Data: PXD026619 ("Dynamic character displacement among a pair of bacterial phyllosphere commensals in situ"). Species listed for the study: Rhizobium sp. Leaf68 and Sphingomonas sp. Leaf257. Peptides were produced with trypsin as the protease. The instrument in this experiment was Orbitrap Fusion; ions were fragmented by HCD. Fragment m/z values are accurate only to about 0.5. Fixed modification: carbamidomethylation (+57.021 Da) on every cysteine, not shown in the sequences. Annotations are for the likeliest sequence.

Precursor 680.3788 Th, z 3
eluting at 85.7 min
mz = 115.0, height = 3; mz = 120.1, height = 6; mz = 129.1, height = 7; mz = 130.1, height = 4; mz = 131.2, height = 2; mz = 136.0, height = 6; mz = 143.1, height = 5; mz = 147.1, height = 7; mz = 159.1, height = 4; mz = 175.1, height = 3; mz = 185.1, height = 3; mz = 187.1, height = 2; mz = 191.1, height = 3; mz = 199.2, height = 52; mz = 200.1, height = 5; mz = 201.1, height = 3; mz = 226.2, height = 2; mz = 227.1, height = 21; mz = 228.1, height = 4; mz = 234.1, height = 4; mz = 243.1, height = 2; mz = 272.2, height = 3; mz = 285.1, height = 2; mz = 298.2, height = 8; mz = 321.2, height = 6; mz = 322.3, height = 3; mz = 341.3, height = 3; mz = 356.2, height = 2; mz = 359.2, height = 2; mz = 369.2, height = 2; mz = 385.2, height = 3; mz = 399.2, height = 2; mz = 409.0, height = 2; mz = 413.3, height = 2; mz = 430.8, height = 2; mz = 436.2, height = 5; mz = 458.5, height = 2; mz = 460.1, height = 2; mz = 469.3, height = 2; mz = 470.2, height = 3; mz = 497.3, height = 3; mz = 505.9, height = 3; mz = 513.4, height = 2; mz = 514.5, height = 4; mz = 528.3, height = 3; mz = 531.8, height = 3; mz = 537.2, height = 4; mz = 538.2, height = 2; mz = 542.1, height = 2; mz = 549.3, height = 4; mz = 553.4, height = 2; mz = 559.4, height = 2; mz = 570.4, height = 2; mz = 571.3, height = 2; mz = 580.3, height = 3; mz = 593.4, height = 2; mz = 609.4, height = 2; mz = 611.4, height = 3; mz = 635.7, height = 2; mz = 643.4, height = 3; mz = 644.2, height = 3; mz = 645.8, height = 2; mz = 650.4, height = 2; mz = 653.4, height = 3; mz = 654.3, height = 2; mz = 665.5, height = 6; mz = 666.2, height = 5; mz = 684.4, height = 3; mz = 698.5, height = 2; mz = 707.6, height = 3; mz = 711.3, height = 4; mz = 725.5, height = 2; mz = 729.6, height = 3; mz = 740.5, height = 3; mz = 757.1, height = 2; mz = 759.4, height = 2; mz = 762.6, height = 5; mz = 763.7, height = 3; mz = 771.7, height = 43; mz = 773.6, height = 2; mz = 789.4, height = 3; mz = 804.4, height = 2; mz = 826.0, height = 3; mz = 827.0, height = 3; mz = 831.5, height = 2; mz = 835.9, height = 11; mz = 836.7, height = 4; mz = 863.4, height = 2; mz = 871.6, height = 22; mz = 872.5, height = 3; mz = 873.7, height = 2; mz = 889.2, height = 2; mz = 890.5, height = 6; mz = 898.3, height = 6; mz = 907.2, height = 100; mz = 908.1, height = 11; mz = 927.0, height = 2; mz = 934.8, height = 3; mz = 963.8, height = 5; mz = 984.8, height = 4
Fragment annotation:
y1	147.1
y2	234.1
y3	321.2
y4	436.2
y5	549.3
y8	890.5
y14(2+)	771.7
y15(2+)	835.9
y16(2+)	871.6
y17(2+)	907.2
b2	227.1
b3	298.2
b4	369.2
a2	199.2
Putative peptide: LIAAEPDIARVPIMIDSSK 0.99
PTMs: none
Molecular formula: C90H155N23O28S
Mass error: +0.6 ppm
Precursor neutral mass: 2038.115 Da
Residues the ladder does not order: P6-V11, P12-M14